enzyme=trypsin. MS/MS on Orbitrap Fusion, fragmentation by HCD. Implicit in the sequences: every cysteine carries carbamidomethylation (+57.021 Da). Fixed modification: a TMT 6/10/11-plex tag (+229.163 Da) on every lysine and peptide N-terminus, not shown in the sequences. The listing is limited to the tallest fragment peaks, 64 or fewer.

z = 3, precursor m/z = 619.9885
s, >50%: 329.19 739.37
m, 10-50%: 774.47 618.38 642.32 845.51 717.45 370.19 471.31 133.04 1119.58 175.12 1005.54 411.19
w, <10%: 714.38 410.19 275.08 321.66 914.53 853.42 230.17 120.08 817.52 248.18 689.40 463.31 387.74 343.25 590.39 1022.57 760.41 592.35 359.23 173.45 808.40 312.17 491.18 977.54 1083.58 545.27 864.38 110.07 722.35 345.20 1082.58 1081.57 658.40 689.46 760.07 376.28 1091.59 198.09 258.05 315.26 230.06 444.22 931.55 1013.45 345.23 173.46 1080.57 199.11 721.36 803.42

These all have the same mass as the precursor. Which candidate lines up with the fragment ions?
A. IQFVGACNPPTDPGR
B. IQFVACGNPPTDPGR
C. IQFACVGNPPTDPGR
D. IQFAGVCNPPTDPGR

The answer is A.

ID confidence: 99%
Explained peaks: {"175.12": "y1 +R", "329.19": "y3 +PG", "444.22": "y4 +D", "545.27": "y5 +T", "642.32": "y6 +P", "321.66": "y6^2+", "739.37": "y7 +P", "370.19": "y7^2+", "853.42": "y8 +N", "1013.45": "y9 +C", "343.25": "b1 +I", "471.31": "b2 +Q", "618.38": "b3 +F", "717.45": "b4 +V", "774.47": "b5 +G", "845.51": "b6 +A", "1005.54": "b7 +C", "1119.58": "b8 +N", "312.17": "y3-17", "721.36": "y7-18", "722.35": "y7-17", "315.26": "a1", "590.39": "a3", "689.46": "a4", "817.52": "a6", "977.54": "a7", "1091.59": "a8", "199.11": "PT internal", "275.08": "CN internal", "411.19": "PPTD internal", "120.08": "Imm-F", "133.04": "Imm-C(cam)", "230.17": "tag ion"}